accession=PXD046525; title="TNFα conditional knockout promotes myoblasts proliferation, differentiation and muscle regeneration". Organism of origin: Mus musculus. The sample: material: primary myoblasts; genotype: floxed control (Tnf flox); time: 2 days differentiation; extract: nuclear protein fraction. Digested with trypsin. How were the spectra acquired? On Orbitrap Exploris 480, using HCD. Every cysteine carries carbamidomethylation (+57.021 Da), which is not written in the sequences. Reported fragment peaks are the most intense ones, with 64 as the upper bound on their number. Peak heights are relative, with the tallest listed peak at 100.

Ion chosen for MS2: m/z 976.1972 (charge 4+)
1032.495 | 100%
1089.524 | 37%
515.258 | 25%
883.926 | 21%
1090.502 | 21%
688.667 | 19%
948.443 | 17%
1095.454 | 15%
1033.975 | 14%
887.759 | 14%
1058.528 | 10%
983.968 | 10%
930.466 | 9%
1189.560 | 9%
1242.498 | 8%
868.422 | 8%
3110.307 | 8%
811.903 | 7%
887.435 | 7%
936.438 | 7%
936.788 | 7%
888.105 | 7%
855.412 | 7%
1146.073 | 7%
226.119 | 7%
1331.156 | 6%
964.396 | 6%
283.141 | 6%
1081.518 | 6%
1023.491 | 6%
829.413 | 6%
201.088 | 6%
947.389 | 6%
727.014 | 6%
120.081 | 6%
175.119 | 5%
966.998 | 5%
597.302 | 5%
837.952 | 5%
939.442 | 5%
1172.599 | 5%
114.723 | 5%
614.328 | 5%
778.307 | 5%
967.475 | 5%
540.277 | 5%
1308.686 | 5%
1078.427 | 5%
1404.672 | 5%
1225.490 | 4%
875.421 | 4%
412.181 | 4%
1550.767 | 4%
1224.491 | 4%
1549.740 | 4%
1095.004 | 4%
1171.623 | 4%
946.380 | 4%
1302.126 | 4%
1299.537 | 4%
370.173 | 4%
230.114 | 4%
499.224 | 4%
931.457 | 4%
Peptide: AETQSCTWMFGPQSLNPAEGSGEQHLQTSQVPAGDR (confidence 99%)
Modifications: only the fixed ones
Chemical formula: C163H249N49O59S2
Calculated mass: 3900.7432 Da
Explained intensity: 73%
Cleavages seen: 23 of 35
Protein: Xin actin-binding repeat-containing protein 1 (Xirp1, O70373)
Organism: Mus musculus
Observed mass: 3900.760 Da
Stretches of unproven order: A1-E2, T3-T7, P12-Q13, G22-Q24, S29-Q30, P32-D35
Fragment annotation:
1032.495 | 100% = y20++
1089.524 | 37% = y21++
515.258 | 25% = y5+
883.926 | 21% = y17++
1090.502 | 21% = none
688.667 | 19% = y20+++
948.443 | 17% = y18++
1095.454 | 15% = none
1033.975 | 14% = none
887.759 | 14% = none
1058.528 | 10% = y10+
983.968 | 10% = y19++
930.466 | 9% = y9+
1189.560 | 9% = y23++
1242.498 | 8% = b10+
868.422 | 8% = y25+++
3110.307 | 8% = none
811.903 | 7% = y15++
887.435 | 7% = y26+++
936.438 | 7% = y27+++
936.788 | 7% = none
888.105 | 7% = none
855.412 | 7% = y16++
1146.073 | 7% = y22++
226.119 | 7% = internal PQ
1331.156 | 6% = none
964.396 | 6% = b8+
283.141 | 6% = internal GPQ
1081.518 | 6% = none
1023.491 | 6% = y20-H2O++
829.413 | 6% = y8+
201.088 | 6% = b2+
947.389 | 6% = none
727.014 | 6% = none
120.081 | 6% = imm F
175.119 | 5% = y1+
966.998 | 5% = none
597.302 | 5% = y6-NH3+
837.952 | 5% = none
939.442 | 5% = y18-H2O++
1172.599 | 5% = none
114.723 | 5% = none
614.328 | 5% = y6+
778.307 | 5% = b7+
967.475 | 5% = none
540.277 | 5% = internal PQSLN
1308.686 | 5% = y12+
1078.427 | 5% = none
1404.672 | 5% = none
1225.490 | 4% = b10-H2O+ isotope
875.421 | 4% = y17-NH3++
412.181 | 4% = b4-H2O+
1550.767 | 4% = none
1224.491 | 4% = b10-H2O+
1549.740 | 4% = none
1095.004 | 4% = none
1171.623 | 4% = y11+
946.380 | 4% = b8-H2O+
1302.126 | 4% = y25++
1299.537 | 4% = b11+
370.173 | 4% = internal GPQS
230.114 | 4% = internal TQ
499.224 | 4% = b5-H2O+
931.457 | 4% = none